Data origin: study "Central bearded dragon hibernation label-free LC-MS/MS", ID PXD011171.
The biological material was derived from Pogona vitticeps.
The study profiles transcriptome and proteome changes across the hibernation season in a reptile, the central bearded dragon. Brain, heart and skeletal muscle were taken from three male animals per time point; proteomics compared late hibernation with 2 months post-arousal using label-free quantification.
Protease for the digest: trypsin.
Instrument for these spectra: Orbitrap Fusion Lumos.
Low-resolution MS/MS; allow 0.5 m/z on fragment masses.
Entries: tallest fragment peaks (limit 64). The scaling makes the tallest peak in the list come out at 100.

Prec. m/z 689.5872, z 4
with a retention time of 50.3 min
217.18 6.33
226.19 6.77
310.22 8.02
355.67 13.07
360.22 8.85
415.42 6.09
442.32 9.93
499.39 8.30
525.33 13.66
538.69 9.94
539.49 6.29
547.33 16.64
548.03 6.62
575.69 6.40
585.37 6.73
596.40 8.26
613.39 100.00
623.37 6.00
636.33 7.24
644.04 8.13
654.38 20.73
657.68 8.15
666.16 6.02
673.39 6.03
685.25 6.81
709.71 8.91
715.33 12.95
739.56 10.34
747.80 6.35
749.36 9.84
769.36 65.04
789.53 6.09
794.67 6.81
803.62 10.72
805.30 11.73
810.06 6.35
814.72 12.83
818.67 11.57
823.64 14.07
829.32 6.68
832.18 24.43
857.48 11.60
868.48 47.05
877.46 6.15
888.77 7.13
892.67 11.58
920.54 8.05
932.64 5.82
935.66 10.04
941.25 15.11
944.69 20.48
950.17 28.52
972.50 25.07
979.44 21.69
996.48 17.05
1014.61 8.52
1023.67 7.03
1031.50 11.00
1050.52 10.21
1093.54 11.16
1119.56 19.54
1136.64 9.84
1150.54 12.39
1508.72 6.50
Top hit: SRVVGNPFDFKTEQGPQVDESQYK [99%]
Modified residues: none
Chemical formula: C121H183N33O41
Matched intensity: 72%
Protein's organism: Pogona vitticeps
Measured neutral mass: 2754.320 Da
Order not fixed by the main ion series: S1-V3, T12-E13, S21-Q22, Y23-K24
Explained peaks:
217.18 6.33 [unknown]
226.19 6.77 [b2-H2O]
310.22 8.02 [y2]
355.67 13.07 [b7++]
360.22 8.85 [unknown]
415.42 6.09 [unknown]
442.32 9.93 [b4]
499.39 8.30 [b5]
525.33 13.66 [y4]
538.69 9.94 [unknown]
539.49 6.29 [unknown]
547.33 16.64 [y9++]
548.03 6.62 [unknown]
575.69 6.40 [y10++]
585.37 6.73 [a6]
596.40 8.26 [b6-NH3]
613.39 100.00 [b6]
623.37 6.00 [unknown]
636.33 7.24 [y5-H2O]
644.04 8.13 [unknown]
654.38 20.73 [y5]
657.68 8.15 [unknown]
666.16 6.02 [unknown]
673.39 6.03 [unknown]
685.25 6.81 [precursor-H2O++++]
709.71 8.91 [unknown]
715.33 12.95 [y18+++]
739.56 10.34 [b13++]
747.80 6.35 [unknown]
749.36 9.84 [unknown]
769.36 65.04 [y6]
789.53 6.09 [unknown]
794.67 6.81 [unknown]
803.62 10.72 [b14++]
805.30 11.73 [y21+++]
810.06 6.35 [unknown]
814.72 12.83 [unknown]
818.67 11.57 [unknown]
823.64 14.07 [unknown]
829.32 6.68 [unknown]
832.18 24.43 [b15++]
857.48 11.60 [b8]
868.48 47.05 [y7]
877.46 6.15 [unknown]
888.77 7.13 [unknown]
892.67 11.58 [y15++]
920.54 8.05 [unknown]
932.64 5.82 [unknown]
935.66 10.04 [b17-H2O++]
941.25 15.11 [unknown]
944.69 20.48 [b17++]
950.17 28.52 [y16++]
972.50 25.07 [b9]
979.44 21.69 [y8-NH3]
996.48 17.05 [y8]
1014.61 8.52 [y17-H2O++]
1023.67 7.03 [y17++]
1031.50 11.00 [unknown]
1050.52 10.21 [unknown]
1093.54 11.16 [y9]
1119.56 19.54 [b10]
1136.64 9.84 [unknown]
1150.54 12.39 [y10]
1508.72 6.50 [y13]